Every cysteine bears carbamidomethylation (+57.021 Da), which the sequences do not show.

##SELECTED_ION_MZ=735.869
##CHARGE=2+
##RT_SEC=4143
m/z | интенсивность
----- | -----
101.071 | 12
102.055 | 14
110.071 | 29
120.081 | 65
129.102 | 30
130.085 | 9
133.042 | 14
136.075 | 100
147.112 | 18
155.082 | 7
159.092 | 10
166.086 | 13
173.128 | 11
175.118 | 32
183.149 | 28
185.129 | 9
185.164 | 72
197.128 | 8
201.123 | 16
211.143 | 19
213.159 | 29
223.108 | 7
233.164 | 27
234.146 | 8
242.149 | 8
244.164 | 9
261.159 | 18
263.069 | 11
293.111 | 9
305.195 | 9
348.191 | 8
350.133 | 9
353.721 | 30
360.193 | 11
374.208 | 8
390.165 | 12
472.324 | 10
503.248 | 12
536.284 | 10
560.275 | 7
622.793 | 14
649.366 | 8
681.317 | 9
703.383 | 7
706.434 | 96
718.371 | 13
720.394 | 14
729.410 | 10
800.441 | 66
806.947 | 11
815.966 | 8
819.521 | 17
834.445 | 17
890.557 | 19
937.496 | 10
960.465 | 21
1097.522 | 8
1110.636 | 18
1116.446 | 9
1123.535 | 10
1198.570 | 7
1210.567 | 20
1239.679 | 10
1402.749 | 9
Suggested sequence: FLSYCPGMGVALR 0.99
Elemental formula: C66H103N17O17S2 | Monoisotopic mass: 1469.7159 Da | Explained intensity: 32% | Backbone bonds with an ion: 6 of 12 | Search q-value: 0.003 | Termini: one end was not made by the enzyme | Order not shown by the fragments: F1-L2, G7-L12
Peak labels: imm. F 120.081; imm. C(cam) 133.042; imm. Y 136.075; y1 175.118; a2 233.164; b2 261.159; b3 348.191; y7 703.383; y8 800.441; y9 960.465; y10 1123.535; y11 1210.567

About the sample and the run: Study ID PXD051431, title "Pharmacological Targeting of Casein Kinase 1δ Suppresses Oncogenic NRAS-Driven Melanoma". Sample species: Homo sapiens. The study asks how oncogenic NRAS Q61 mutants are stabilised in melanoma and identifies CK1δ and the deubiquitinase USP46 as regulators. Tandem affinity purification coupled to mass spectrometry was used to find interactors of FLAG-S-tagged NRAS Q61R and USP46, compared with an empty vector control, in melanoma cells. The sample: material: cells; treatment: bait: FLAG-S-USP46; extract: tandem affinity purification (anti-FLAG then S-protein). Proteolysis was carried out with trypsin. The instrument was Q Exactive, and the fragmentation method was HCD.